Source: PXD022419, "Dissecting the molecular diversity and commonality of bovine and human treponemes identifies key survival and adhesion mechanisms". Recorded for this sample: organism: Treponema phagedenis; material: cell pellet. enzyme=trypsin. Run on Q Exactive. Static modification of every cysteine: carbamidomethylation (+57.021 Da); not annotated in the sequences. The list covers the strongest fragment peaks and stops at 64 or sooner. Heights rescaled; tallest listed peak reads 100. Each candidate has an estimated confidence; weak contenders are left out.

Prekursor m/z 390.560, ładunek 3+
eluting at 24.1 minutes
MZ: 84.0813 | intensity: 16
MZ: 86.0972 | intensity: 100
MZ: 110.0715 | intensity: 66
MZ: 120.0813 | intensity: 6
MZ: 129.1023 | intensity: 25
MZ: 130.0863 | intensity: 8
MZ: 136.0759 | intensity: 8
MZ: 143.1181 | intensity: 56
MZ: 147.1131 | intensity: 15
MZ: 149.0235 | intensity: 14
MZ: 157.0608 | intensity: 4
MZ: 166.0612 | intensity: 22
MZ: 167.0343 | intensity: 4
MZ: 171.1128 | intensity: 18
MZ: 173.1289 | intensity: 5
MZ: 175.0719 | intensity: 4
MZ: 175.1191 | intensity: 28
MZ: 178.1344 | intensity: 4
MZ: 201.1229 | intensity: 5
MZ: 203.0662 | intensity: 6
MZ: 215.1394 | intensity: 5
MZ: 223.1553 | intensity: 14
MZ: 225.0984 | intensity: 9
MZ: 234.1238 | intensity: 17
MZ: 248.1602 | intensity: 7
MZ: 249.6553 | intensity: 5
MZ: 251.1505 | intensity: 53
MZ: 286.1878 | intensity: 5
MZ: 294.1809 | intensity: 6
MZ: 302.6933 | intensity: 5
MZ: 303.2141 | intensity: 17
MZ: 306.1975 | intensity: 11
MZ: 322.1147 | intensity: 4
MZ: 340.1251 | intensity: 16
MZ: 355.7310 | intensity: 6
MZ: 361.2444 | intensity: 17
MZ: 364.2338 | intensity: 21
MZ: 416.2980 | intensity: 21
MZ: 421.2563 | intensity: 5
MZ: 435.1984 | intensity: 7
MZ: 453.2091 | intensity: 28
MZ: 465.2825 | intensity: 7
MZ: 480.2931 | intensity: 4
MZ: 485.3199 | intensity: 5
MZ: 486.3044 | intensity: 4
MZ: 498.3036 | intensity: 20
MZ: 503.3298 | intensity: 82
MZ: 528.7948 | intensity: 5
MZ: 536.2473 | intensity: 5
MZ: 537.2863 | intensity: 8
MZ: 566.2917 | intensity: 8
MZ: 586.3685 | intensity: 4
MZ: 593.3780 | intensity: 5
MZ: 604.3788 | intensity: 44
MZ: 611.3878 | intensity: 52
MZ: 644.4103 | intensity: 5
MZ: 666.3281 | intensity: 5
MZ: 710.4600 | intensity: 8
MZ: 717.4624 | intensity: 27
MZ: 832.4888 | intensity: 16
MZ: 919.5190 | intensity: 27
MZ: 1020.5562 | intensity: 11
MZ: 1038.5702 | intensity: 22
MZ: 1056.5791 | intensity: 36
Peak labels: {"175.1191": "y1 +R", "303.2141": "y2 +K", "416.2980": "y3 +L", "503.3298": "y4 +S", "604.3788": "y5 +T", "302.6933": "y5²⁺", "717.4624": "y6 +L", "832.4888": "y7 +D", "919.5190": "y8 +S", "1056.5791": "y9 +H", "528.7948": "y9²⁺", "251.1505": "b2 +IH", "453.2091": "b4 +SD", "566.2917": "b5 +L", "286.1878": "y2-NH3", "485.3199": "y4-H2O", "486.3044": "y4-NH3", "586.3685": "y5-H2O", "294.1809": "y5-NH3²⁺", "1038.5702": "y9-H2O", "435.1984": "b4-H2O", "223.1553": "a2", "173.1289": "int SL-CO", "175.0719": "int SD-CO", "201.1229": "int SL", "203.0662": "int SD", "215.1394": "int LT", "225.0984": "int HS", "322.1147": "int HSD-H2O", "340.1251": "int HSD", "84.0813": "imm(K-NH3)", "86.0972": "imm(L/I)", "110.0715": "imm(H)"}
Peptide call: IHSDLTSLKR
Confidence: 99%
PTMs: none
Elemental formula: C50H88N16O16
Calculated mass: 1168.6564 Da
Source protein: ATPase (FUT82_06450, A0A0B7GTE2)
Neutral mass: 1168.658 Da
Order taken from the database: none
Apparently also in the isolation window: AVLHLTK, charge 2, m/z 391.25; its peaks: y1 147.1131, b2 171.1128, y2 248.1602, y3 361.2444, b4 421.2563, y4 498.3036, y5 611.3878, y6 710.4600